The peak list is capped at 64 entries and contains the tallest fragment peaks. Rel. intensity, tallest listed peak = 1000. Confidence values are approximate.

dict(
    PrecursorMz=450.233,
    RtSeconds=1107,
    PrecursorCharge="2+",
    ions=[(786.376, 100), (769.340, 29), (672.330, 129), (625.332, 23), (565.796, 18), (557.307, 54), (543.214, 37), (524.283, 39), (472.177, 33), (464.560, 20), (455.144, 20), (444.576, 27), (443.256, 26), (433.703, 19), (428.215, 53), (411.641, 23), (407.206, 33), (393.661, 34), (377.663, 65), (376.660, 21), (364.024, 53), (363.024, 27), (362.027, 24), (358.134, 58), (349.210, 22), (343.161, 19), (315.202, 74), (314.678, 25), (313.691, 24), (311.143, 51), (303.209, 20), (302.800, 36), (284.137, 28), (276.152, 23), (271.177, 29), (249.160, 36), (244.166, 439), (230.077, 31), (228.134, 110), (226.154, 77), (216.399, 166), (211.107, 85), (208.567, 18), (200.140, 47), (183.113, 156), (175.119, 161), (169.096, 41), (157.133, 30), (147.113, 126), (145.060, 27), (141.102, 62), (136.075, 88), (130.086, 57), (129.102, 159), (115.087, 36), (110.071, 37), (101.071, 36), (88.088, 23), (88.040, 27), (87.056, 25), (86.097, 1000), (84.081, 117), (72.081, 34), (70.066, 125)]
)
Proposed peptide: INDQANPK
Confidence: 0.95
Mods: none | Theoretical neutral mass: 898.4508 Da | Intensity explained: 61% | Backbone bonds with an ion: 5 of 7 | Protein: PHD finger protein 3 (Phf3, B2RQG2) | Order not fixed by the main ion series: Q4-N6
Interpreted peaks: 70.066 is imm(P), 84.081 is imm(K-NH3), 86.097 is imm(L/I), 87.056 is imm(N), 88.040 is imm(D), 101.071 is imm(Q), 129.102 is y_1-H2O, 130.086 is y_1-NH3, 147.113 is y_1, 200.140 is a_2, 211.107 is b_2-NH3, 226.154 is y_2-H2O, 228.134 is b_2, 230.077 is int ND, 244.166 is y_2, 343.161 is b_3, 358.134 is int NDQ, 557.307 is y_5, 672.330 is y_6, 769.340 is y_7-NH3, 786.376 is y_7

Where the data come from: Sample origin: Mus musculus. Sample conditions: strain: NRAS-mutated mouse melanoma cells; material: cultured melanoma cells; medium: HAM F-12 with 10% fetal bovine serum; extract: anti-ARAF immunoprecipitation, on-bead tryptic digest. Protein digestion was performed with trypsin. Fragmentation by HCD; spectra measured on Q Exactive HF-X.